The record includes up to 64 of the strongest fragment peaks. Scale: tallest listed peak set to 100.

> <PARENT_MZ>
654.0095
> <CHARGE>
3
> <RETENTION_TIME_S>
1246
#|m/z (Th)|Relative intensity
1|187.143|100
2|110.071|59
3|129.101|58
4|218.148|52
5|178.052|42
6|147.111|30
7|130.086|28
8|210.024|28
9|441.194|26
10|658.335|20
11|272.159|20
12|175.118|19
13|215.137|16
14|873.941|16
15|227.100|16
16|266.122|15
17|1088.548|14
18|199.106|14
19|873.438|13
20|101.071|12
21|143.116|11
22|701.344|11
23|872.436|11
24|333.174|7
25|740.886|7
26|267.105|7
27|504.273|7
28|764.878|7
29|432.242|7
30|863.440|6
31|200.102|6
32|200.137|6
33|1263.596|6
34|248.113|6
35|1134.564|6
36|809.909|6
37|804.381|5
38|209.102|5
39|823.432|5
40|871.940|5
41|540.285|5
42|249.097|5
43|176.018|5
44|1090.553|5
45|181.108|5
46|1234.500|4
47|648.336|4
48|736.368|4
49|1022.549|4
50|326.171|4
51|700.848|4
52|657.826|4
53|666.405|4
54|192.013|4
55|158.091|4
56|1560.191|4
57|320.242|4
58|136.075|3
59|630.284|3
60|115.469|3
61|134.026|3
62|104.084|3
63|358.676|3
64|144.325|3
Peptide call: TLGAHETSVRLHPEVDAK
Certainty: strong, 90%
PTMs: none
Formula: C84H138N26O28
Precursor error: -5.5 ppm
Taxon: Streptomyces coelicolor
Precursor neutral mass: 1959.007 Da
Residues the ladder does not order: T1-L2, A4-H5, E6-H12, P13-E14
Fragment matches: 187.143 [a2] | 110.071 [imm. H] | 129.101 [y1-H2O] | 218.148 [y2] | 147.111 [y1] | 130.086 [y1-NH3] | 441.194 [int. PEVD] | 658.335 [y6] | 272.159 [b3] | 215.137 [b2] | 873.941 [y16++ iso1] | 227.100 [int. PE] | 266.122 [int. GAH] | 199.106 [int. PE-CO] | 873.438 [y16++] | 333.174 [y3] | 740.886 [y13++] | 267.105 [int. HE] | 432.242 [y4] | 200.137 [y2-H2O] | 209.102 [int. AH] | 871.940 [b16++] | 249.097 [int. HE-H2O] | 181.108 [int. AH-CO] | 648.336 [precursor-NH3+++] | 326.171 [int. PEV]

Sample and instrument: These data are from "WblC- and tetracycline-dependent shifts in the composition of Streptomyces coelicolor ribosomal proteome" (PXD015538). The sample comes from Streptomyces coelicolor A3(2). Protease: trypsin. Fragment spectra were generated by HCD and measured on Q Exactive.